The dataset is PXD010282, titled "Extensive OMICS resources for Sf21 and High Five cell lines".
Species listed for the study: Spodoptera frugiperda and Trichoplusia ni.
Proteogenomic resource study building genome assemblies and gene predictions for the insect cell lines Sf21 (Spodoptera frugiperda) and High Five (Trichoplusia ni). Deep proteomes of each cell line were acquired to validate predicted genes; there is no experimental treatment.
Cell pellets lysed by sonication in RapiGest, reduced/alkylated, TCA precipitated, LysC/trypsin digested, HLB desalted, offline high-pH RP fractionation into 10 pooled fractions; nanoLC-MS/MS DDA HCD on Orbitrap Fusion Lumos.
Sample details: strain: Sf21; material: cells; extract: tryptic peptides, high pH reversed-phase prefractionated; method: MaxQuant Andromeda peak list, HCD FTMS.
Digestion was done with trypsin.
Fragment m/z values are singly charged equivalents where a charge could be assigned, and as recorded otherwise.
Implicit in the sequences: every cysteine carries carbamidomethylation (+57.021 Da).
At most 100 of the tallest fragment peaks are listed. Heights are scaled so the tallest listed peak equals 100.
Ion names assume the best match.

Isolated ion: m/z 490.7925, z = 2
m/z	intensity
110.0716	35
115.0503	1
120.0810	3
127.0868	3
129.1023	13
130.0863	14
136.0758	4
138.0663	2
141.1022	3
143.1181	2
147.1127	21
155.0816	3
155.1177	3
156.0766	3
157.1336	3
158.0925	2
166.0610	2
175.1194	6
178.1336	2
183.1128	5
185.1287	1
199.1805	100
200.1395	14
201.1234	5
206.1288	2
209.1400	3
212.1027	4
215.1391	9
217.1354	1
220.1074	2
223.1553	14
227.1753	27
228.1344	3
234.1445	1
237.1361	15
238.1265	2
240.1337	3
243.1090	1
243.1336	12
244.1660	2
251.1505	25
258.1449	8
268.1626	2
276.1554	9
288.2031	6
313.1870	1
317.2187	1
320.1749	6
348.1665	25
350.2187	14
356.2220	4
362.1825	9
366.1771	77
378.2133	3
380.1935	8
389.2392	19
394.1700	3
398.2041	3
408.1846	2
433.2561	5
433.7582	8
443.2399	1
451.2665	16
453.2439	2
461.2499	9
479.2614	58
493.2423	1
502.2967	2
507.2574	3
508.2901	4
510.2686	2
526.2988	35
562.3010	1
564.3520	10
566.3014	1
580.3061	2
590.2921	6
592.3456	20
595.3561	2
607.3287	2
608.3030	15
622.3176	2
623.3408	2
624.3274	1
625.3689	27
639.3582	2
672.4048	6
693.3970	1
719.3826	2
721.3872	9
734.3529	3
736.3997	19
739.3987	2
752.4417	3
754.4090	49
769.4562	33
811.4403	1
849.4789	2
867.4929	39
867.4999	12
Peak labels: a2 = 199.1805, EVH internal = 366.1771, LEVH internal = 479.2614, y6 = 754.4090, y7 = 867.4929, y4 = 526.2988, imm(H) = 110.0716, b2 = 227.1753, y5 = 625.3689, HI internal = 251.1505, EVH-H2O internal = 348.1665, y1 = 147.1127, b5 = 592.3456, y3 = 389.2392, y6-H2O = 736.3997, VH internal = 237.1361, HI-CO internal = 223.1553, y1-NH3 = 130.0863, VHI internal = 350.2187, y1-H2O = 129.1023, LE internal = 243.1336, a5 = 564.3520, HIE-H2O internal = 362.1825, y2 = 276.1554, LE-CO internal = 215.1391, HIE internal = 380.1935, y2-H2O = 258.1449, b3 = 356.2220, y4-H2O = 508.2901, VH-CO internal = 209.1400, y7-H2O = 849.4789, y5 2+ = 313.1870
Peptide: ILEVHIEK, confident
Mods: none; Calculated mass: 979.5702 Da; Precursor mass error: +0.2 ppm; Protein: DnaJ homolog subfamily A member 2 (SFRICE015690.2, A0A2H1W8L9); Residues: 211-218; Precursor neutral mass: 979.570 Da; Order taken from the database: none